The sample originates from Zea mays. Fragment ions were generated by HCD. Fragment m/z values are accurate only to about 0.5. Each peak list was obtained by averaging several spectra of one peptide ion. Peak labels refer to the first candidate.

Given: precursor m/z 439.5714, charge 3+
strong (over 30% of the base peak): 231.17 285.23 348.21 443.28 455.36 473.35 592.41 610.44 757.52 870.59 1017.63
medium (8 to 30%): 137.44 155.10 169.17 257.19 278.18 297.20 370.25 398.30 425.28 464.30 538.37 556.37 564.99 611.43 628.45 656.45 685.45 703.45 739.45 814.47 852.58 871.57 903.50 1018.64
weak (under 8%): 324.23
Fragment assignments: y7-H2O²⁺ (370.25); y4-H2O (398.30); y5-H2O (455.36); y5 (473.35); y10-H2O²⁺ (564.99); y6 (610.44); y6 M+1 (611.43); y7-H2O (739.45); y7 (757.52); y8-H2O (852.58); y8 (870.59); y8 M+1 (871.57); y9 (1017.63); y9 M+1 (1018.64)
Top hit: VAEFLFHGTPAK
Probability correct: 0.90
Modifications: none; Chemical formula: C63H93N15O16; Monoisotopic mass: 1315.6925 Da; Intensity explained: 53%; Backbone bonds with an ion: 5 of 11; Order not fixed by the main ion series: V1-E3, G8-K12